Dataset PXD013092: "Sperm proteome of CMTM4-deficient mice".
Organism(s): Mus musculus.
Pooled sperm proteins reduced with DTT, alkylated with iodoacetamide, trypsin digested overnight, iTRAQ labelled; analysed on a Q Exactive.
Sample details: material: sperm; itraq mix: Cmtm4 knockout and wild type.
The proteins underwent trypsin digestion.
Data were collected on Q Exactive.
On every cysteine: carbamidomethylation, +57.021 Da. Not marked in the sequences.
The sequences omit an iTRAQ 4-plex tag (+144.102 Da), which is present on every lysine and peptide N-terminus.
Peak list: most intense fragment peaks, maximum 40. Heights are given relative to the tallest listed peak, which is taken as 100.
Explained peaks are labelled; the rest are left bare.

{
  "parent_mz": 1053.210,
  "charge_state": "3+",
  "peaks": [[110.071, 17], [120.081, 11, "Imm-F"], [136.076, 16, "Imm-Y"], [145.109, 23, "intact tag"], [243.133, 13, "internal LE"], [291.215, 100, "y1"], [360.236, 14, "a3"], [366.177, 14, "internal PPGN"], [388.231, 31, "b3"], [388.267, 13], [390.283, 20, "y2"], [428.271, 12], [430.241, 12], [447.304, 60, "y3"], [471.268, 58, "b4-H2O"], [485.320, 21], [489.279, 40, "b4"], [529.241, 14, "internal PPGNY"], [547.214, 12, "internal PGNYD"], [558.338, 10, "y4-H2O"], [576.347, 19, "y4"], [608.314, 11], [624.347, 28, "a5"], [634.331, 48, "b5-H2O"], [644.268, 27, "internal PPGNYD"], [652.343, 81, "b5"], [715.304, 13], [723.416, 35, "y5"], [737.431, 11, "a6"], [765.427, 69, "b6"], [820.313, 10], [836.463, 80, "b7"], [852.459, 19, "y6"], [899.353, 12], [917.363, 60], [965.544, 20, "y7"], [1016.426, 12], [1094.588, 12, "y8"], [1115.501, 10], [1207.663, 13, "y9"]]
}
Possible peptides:
1) GSVTYIAPPGNYDASDVVLELEFEGVK (confidence 99%)
Modifications: only the fixed ones | Molecular formula: C138[13C]6H221N31[15N]2O46 | Monoisotopic mass: 3156.6110 Da | Explained intensity: 82% | Bond coverage: 14 of 26 | Protein: V-type proton ATPase catalytic subunit A (Atp6v1a, P50516) | Residues: 174-200 | Organism: Mus musculus | Order not shown by the fragments: G1-V3, P8-V18